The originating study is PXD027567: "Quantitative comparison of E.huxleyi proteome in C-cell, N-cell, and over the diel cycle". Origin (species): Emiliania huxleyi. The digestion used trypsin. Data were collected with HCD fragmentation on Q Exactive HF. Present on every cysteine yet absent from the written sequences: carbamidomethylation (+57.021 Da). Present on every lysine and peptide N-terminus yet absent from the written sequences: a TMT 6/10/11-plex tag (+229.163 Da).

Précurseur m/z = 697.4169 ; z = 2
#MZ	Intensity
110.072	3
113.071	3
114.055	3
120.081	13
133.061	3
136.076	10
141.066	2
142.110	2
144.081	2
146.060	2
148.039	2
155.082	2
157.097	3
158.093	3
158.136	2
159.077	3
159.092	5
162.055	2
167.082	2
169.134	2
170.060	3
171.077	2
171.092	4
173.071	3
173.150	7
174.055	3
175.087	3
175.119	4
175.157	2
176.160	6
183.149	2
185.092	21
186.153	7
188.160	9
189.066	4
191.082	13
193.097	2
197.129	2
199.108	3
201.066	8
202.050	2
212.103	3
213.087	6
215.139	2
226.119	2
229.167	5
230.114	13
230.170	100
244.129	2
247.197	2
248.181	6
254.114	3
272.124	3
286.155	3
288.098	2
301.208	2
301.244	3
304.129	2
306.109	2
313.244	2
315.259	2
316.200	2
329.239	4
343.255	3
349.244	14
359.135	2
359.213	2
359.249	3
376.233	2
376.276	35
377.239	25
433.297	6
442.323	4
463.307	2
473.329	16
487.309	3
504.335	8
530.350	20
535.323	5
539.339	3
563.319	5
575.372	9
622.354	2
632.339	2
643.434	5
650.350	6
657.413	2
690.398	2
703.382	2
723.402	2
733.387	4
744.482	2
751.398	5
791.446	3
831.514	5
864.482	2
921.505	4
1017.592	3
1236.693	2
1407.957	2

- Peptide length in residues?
  8 residues in total.

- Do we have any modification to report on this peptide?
  No, there is none to report.

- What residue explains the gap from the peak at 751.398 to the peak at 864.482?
  The interval measures 113.084 and matches leucine or isoleucine (L/I), residue mass 113.084.

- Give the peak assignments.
  120.081 immonium F; 159.092 immonium W; 230.170 cleaved tag; 349.244 a1; 359.249 y1-NH3; 376.276 y1; 377.239 b1; 473.329 y2; 530.350 y3; 535.323 a2; 563.319 b2; 622.354 a3; 632.339 b3-H2O; 643.434 y4; 650.350 b3; 723.402 a4; 733.387 b4-H2O; 744.482 y5; 751.398 b4; 831.514 y6; 864.482 b5; 921.505 b6; 1017.592 y7

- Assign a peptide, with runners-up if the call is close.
  FWSTLGPK [firm]

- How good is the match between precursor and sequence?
  That is an error of +1.5 ppm, since the calculated m/z is 697.4158.

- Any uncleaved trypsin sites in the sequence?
  None present.

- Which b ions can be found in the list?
  b1, b2, b3, b4, b5 and b6.